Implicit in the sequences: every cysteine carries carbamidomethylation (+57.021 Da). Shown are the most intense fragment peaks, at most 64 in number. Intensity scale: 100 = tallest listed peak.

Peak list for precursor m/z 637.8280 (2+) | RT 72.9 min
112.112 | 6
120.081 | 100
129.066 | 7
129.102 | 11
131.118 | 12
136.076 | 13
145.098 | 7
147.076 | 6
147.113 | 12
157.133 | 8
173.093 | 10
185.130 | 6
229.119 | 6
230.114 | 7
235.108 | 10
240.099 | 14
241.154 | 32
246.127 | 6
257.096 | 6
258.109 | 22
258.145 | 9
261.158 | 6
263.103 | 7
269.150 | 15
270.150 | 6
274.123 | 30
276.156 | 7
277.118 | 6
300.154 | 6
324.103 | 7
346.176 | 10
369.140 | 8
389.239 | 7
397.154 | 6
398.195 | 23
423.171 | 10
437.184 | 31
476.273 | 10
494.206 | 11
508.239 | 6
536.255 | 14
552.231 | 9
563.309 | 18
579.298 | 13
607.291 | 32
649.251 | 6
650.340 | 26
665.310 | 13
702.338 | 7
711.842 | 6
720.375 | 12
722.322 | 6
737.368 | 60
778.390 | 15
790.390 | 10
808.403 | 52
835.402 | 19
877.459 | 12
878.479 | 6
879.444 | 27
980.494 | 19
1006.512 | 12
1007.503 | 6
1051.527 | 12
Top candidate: [Delta:H(2)C(2)]-ELEVLLMCNK
How sure: probable
Mods: an acetaldehyde adduct on the N-terminus; Theoretical neutral mass: 1273.6410 Da; Matched intensity: 17%; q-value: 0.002; Organism: Homo sapiens; Residues the ladder does not order: E1-L2, M7-C8
Peak labels: 241.15 [a(2)], 398.20 [b(3)], 778.39 [y(6)], 269.15 [b(2)], 665.31 [y(5)], 147.11 [y(1)], 877.46 [y(7)], 1006.51 [y(8)], 129.10 [y(1)-H2O], 552.23 [y(4)], 261.16 [y(2)]

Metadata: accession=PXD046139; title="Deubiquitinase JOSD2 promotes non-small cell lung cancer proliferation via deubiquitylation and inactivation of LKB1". Biological source: Homo sapiens. The study asks how the deubiquitinase JOSD2 promotes non-small cell lung cancer growth, and it identifies LKB1 as a substrate whose kinase activity JOSD2 suppresses. The proteins were cleaved with trypsin. The instrument in this experiment was Q Exactive Plus; ions were fragmented by HCD.